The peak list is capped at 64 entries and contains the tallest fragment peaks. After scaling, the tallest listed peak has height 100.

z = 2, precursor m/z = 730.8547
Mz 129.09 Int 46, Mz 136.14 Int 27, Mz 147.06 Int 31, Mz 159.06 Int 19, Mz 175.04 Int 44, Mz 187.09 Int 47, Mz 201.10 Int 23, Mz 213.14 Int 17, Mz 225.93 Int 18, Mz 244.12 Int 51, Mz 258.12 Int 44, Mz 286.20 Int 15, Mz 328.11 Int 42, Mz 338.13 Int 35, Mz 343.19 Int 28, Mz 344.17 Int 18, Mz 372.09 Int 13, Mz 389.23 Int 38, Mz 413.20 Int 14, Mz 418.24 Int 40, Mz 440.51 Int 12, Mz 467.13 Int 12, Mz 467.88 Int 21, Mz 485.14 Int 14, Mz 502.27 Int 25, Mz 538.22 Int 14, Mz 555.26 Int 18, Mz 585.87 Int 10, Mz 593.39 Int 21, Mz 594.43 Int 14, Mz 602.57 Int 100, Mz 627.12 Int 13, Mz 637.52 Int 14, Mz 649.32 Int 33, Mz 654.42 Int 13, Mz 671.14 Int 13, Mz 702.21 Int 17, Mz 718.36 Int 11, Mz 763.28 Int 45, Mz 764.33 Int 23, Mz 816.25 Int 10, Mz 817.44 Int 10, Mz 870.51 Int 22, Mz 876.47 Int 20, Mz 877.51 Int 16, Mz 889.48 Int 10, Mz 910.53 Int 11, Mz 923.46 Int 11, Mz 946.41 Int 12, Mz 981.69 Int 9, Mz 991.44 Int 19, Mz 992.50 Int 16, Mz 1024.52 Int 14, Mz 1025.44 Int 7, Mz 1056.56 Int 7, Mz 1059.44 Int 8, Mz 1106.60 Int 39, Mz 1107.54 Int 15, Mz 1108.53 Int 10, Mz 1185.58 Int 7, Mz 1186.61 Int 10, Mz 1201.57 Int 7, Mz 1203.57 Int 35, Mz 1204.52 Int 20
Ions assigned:
147.06: y1 +K
389.23: y3 +NQ
502.27: y4 +L
649.32: y5 +F
763.28: y6 +N
876.47: y7 +L
991.44: y8 +D
1106.60: y9 +D
1203.57: y10 +P
602.57: y10++
187.09: b2 +AD
258.12: b3 +A
129.09: y1-H2O
1185.58: y10-H2O
159.06: a2
1186.61: b11 or y10-NH3
764.33: y6 13C
1107.54: y9 13C
1204.52: y10 13C
Ranking:
1. ADAPDDLNFLNQK - 99%
Modified residues: none
Theoretical neutral mass: 1459.6943 Da
Precursor mass error: +0.4 ppm
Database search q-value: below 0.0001
Protein match: Eukaryotic translation initiation factor 2 subunit 2 (eif2s2.S, Q3KQE0)
Residues: 66-78
Taxon: Xenopus laevis

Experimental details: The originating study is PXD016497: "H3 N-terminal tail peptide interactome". Organism of origin: Xenopus laevis. Sample details: material: egg extract; extract: biotinylated H3.3 N-terminal tail peptide pull-down, streptavidin beads. Proteins were digested with trypsin. Instrument used: Orbitrap Fusion. Fragmentation used: HCD. Low-resolution MS/MS; allow 0.5 m/z on fragment masses.